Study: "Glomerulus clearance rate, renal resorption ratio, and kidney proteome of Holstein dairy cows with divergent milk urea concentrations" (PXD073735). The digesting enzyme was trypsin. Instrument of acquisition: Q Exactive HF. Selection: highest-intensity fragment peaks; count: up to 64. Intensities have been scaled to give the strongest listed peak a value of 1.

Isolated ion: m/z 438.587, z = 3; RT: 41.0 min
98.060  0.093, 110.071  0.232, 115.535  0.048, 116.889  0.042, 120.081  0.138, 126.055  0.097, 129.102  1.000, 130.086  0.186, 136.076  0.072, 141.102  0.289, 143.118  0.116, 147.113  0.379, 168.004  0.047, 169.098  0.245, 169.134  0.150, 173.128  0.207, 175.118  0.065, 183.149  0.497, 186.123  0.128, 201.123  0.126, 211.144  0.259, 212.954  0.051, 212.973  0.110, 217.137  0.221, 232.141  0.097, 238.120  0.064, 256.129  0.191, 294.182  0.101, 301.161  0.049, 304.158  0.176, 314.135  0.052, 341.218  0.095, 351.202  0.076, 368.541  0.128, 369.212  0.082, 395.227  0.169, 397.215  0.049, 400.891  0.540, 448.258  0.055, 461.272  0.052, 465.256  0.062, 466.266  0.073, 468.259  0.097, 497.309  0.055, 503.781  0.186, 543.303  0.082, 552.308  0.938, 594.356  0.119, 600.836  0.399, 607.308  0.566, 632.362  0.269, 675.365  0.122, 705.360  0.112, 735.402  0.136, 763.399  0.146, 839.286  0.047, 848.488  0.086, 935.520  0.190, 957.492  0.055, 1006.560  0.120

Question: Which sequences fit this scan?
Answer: LPPASLKPDTFK
Est. probability: 0.99
Lower-ranked matches: none close

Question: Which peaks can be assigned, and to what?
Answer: F immonium (120.081), y1-H2O (129.102), y1-NH3 (130.086), int. PA-CO (141.102), y1 (147.113), int. PA (169.098), int. SL-CO (173.128), a2 (183.149), int. SL (201.123), b2 (211.144), int. PAS-H2O (238.120), int. PAS (256.129), y2 (294.182), y5 2+ (304.158), int. PDT (314.135), y10 3+ (368.541), int. PASL (369.212), y3 (395.227), y11 3+ (400.891), b5-H2O (448.258), b5 (466.266), y8 2+ (468.259), int. PASLK (497.309), y9 2+ (503.781), y10-H2O 2+ (543.303), y10 2+ (552.308), int. PPASLK (594.356), y11 2+ (600.836), y5 (607.308), y6 (735.402), y7 (848.488), y8 (935.520), y9 (1006.560)